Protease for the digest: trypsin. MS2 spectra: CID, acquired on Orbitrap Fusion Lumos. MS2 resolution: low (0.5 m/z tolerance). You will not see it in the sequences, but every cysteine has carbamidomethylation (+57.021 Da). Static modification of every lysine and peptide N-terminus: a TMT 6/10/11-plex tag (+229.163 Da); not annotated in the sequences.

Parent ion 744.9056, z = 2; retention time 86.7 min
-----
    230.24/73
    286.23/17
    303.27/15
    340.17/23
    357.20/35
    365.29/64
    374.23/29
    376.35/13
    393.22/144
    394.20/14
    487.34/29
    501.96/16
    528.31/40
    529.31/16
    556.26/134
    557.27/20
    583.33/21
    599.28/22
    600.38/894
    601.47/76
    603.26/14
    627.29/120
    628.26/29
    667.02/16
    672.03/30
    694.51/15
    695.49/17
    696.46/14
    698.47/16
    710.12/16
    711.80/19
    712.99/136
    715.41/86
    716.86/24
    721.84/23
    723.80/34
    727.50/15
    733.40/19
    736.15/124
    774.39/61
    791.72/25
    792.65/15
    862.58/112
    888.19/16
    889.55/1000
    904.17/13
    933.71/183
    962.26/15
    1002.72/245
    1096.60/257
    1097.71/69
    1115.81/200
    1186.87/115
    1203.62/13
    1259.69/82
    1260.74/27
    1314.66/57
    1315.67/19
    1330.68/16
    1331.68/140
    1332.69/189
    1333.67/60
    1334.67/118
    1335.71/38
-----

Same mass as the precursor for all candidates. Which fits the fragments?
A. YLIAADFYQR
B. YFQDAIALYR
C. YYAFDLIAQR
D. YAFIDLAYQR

Result: C, YYAFDLIAQR. For the b and y ions, the match counts are 5 for A, 3 for B, 17 for C and 5 for D.

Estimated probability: 99%
Fragment annotation:
m/z 889.55: b5
m/z 600.38: y5
m/z 1096.60: y9
m/z 1002.72: b6
m/z 933.71: y8
m/z 393.22: b1
m/z 556.26: b2
m/z 736.15: parent-H2O++
m/z 627.29: b3
m/z 862.58: y7
m/z 715.41: y6
m/z 601.47: y5 M+1
m/z 365.29: a1
m/z 774.39: b4
m/z 1314.66: b9
m/z 528.31: a2
m/z 357.20: y3-NH3
m/z 374.23: y3
m/z 628.26: b3 M+1
m/z 487.34: y4
m/z 599.28: a3
m/z 583.33: y5-NH3
m/z 557.27: b2 M+1
m/z 1315.67: b9 M+1
m/z 394.20: b1 M+1